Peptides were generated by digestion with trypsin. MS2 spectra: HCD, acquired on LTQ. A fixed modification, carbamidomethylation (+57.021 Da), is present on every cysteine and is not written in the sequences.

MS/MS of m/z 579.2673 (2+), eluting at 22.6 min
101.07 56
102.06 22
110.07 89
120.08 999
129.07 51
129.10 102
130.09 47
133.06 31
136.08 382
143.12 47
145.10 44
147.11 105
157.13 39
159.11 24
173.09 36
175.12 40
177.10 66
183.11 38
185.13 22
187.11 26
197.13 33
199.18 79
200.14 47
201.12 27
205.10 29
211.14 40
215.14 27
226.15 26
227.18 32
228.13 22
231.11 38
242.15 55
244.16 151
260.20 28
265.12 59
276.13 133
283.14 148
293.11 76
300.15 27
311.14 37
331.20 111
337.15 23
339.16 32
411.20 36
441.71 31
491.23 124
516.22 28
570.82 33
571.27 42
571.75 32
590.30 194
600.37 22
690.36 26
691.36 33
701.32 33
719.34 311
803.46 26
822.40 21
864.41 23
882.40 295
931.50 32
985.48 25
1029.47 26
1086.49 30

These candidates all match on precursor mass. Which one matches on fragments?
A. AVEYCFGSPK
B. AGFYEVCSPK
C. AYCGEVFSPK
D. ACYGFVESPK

Choice B (AGFYEVCSPK). How many b and y ions does each candidate match? 5 for A, 12 for B, 4 for C and 4 for D.

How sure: 99%
Peak identities: 147.11: y1 +K, 244.16: y2 +P, 331.20: y3 +S, 491.23: y4 +C, 590.30: y5 +V, 719.34: y6 +E, 882.40: y7 +Y, 441.71: y7 2+, 1029.47: y8 +F, 1086.49: y9 +G, 129.07: b2 +AG, 276.13: b3 +F, 129.10: y1-H2O, 130.09: y1-NH3, 226.15: y2-H2O, 701.32: y6-H2O, 101.07: a2, 177.10: internal GF-CO, 205.10: internal GF, 265.12: internal YE-CO, 283.14: internal FY-CO, 293.11: internal YE, 311.14: internal FY, 102.06: immonium E, 120.08: immonium F, 136.08: immonium Y